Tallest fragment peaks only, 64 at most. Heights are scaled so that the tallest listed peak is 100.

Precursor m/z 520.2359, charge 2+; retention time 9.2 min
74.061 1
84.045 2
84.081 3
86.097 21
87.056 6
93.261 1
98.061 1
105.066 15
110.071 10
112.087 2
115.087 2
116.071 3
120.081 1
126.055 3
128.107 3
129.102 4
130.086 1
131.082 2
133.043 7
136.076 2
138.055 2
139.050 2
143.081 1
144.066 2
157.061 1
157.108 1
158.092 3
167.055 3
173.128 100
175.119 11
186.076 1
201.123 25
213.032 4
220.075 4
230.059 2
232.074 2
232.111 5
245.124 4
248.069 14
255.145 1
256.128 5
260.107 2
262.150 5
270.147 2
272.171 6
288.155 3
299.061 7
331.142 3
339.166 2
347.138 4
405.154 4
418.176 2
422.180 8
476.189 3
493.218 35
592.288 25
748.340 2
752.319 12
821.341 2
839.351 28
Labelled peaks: 175.12 y1 +R, 262.15 y2 +S, 422.18 y3 +C(+57.02), 493.22 y4 +A, 592.29 y5 +V, 752.32 y6 +C(+57.02), 839.35 y7 +S, 201.12 b2 +SL, 288.16 b3 +S, 157.11 y1-H2O, 158.09 y1-NH3, 245.12 y2-NH3, 405.15 y3-NH3, 476.19 y4-NH3, 821.34 y7-H2O, 270.15 b3-H2O, 173.13 a2, 220.08 int(SC(+57.02)-CO), 230.06 int(SC(+57.02)-H2O), 232.07 int(AC(+57.02)), 232.11 int(C(+57.02)V-CO), 248.07 int(SC(+57.02)), 260.11 int(C(+57.02)V), 331.14 int(C(+57.02)VA), 347.14 int(SC(+57.02)V), 418.18 int(SC(+57.02)VA), 86.10 imm(L/I), 112.09 imm(R-NH3), 133.04 imm(C(cam))
Best candidate: SLSC(+57.02)VAC(+57.02)SR, 0.99
PTMs: carbamidomethylation on C4 and carbamidomethylation on C7; Elemental formula: C39H70N14O15S2; Theoretical neutral mass: 1038.4587 Da; Precursor error: -1.3 ppm; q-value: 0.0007; Protein: Interleukin-18-binding protein (IL18BP, O95998); Position in protein: 83-91; Neutral mass: 1038.457 Da; Stretches of unproven order: S1-L2

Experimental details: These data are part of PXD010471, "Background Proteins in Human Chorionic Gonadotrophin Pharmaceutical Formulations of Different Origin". The sample under study is from Homo sapiens. The study surveys proteins other than human chorionic gonadotrophin in commercial hCG pharmaceutical formulations. Several batches of urine-derived products and one recombinant product were digested and analysed by shotgun proteomics to identify contaminating urinary proteins. Cleavage enzyme: trypsin. Which instrument and fragmentation? Q Exactive and HCD.